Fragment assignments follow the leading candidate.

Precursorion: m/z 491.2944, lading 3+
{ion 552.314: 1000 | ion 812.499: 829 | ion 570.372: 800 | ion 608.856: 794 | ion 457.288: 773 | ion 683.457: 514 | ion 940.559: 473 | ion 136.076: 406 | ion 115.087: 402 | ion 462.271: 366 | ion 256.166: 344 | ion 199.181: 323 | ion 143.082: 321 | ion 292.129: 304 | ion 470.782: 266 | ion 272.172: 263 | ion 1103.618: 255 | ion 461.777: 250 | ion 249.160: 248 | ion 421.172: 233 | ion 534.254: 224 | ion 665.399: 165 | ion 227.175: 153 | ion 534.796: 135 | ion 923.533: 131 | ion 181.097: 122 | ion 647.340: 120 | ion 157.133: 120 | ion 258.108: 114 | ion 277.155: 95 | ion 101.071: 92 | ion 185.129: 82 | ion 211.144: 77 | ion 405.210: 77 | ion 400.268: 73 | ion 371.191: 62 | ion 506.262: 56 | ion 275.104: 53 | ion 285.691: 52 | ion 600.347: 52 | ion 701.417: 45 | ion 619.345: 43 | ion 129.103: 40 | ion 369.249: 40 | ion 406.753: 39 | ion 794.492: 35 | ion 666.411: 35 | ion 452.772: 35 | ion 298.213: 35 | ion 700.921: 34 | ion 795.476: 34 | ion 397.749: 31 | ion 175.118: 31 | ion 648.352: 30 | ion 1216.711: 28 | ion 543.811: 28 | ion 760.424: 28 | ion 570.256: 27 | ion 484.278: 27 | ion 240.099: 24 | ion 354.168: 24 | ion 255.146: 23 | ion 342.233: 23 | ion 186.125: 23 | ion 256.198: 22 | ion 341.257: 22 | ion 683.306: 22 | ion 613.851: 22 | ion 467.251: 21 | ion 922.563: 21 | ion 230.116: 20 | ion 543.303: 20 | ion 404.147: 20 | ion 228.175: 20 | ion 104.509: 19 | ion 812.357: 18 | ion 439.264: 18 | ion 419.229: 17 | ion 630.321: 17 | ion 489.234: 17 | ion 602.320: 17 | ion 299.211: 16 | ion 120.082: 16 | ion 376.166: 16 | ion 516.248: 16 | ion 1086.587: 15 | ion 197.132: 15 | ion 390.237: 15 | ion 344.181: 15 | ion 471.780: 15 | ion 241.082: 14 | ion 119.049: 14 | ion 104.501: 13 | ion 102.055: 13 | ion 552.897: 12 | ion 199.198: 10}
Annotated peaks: y1 (175.118); y2 (272.172); y3 (400.268); y4 (457.288); y5 (570.372); y5^2 (285.691); y6 (683.457); y6^2 (342.233); y7 (812.499); y7^2 (406.753); y8 (940.559); y8^2 (470.782); y9 (1103.618); y9^2 (552.314); y10 (1216.711); y10^2 (608.856); y11^2 (665.399); y12^2 (700.921); b2 (143.082); b3 (256.166); b4 (369.249); y2-NH3 (255.146); y7-H2O (794.492); y7-NH3 (795.476); y7-H2O^2 (397.749); y8-NH3 (923.533); y8-H2O^2 (461.777); y8-NH3^2 (462.271); y9-NH3 (1086.587); y10-NH3^2 (600.347); a2 (115.087); a4 (341.257); int. AI-CO (157.133); int. AI (185.129); int. GK (186.125); int. IL-CO (199.181); int. IL (227.175); int. QE-H2O (240.099); int. LY-CO (249.160); int. QE (258.108); int. LY (277.155); int. YQ (292.129); int. AIL (298.213); int. LGK (299.211); int. QEI (371.191); int. ILY (390.237); int. LYQ (405.210); int. YQE (421.172); int. QEIL (484.278); int. LYQE (534.254); immonium Q (101.071); immonium E (102.055); immonium Y (136.076); y12^2 isotope (701.417)
Peptide call: AAILYQEILGKPR [confident]
PTMs: none; Chemical formula: C68H114N18O18; Monoisotopic mass: 1470.8558 Da; Matched intensity: 89%; From protein: Uncharacterized protein (Amuc_0715, B2UQ17); Protein positions: 191-203

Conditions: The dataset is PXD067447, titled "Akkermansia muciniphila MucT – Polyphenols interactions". Organism: Akkermansia muciniphila ATCC BAA-835. Experimental condition: strain: MucT (ATCC BAA-835); material: cells; medium: basal medium; treatment: vehicle control; time: 21 h. Protein cleavage by trypsin. Fragmentation: HCD; instrument: Orbitrap Exploris 480.